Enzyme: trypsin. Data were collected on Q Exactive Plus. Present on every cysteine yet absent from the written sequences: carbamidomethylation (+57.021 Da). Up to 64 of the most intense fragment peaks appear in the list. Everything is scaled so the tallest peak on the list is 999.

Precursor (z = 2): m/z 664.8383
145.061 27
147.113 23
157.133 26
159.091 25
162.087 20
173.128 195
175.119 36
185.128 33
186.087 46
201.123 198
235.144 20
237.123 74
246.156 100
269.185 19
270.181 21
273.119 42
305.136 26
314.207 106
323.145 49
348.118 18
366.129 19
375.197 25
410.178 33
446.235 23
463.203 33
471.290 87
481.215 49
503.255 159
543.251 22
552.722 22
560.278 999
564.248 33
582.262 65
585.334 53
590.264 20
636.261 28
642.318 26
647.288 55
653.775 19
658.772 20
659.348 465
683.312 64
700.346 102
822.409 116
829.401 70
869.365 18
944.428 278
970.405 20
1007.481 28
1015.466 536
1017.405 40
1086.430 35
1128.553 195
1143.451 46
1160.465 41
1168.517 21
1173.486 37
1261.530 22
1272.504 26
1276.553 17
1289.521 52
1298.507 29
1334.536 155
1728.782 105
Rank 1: SLIADEDNPNLK
Match probability: 99%
Other contenders: n/a
Elemental formula: C56H93N15O22
Precursor mass error: +0.1 ppm
Bonds covered: 7 of 11
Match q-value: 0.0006
Stretches of unproven order: S1-L2, E6-D7, P9-L11
Peaks accounted for:
145.061 27 unassigned
147.113 23 y1
157.133 26 unassigned
159.091 25 unassigned
162.087 20 unassigned
173.128 195 a2
175.119 36 unassigned
185.128 33 unassigned
186.087 46 unassigned
201.123 198 b2
235.144 20 unassigned
237.123 74 unassigned
246.156 100 unassigned
269.185 19 unassigned
270.181 21 unassigned
273.119 42 unassigned
305.136 26 unassigned
314.207 106 b3
323.145 49 unassigned
348.118 18 unassigned
366.129 19 unassigned
375.197 25 unassigned
410.178 33 unassigned
446.235 23 unassigned
463.203 33 unassigned
471.290 87 y4
481.215 49 unassigned
503.255 159 unassigned
543.251 22 unassigned
552.722 22 unassigned
560.278 999 unassigned
564.248 33 unassigned
582.262 65 unassigned
585.334 53 y5
590.264 20 unassigned
636.261 28 unassigned
642.318 26 unassigned
647.288 55 unassigned
653.775 19 unassigned
658.772 20 unassigned
659.348 465 unassigned
683.312 64 unassigned
700.346 102 unassigned
822.409 116 unassigned
829.401 70 y7
869.365 18 unassigned
944.428 278 y8
970.405 20 unassigned
1007.481 28 unassigned
1015.466 536 y9
1017.405 40 unassigned
1086.430 35 unassigned
1128.553 195 y10
1143.451 46 unassigned
1160.465 41 unassigned
1168.517 21 unassigned
1173.486 37 unassigned
1261.530 22 unassigned
1272.504 26 unassigned
1276.553 17 unassigned
1289.521 52 unassigned
1298.507 29 unassigned
1334.536 155 unassigned
1728.782 105 unassigned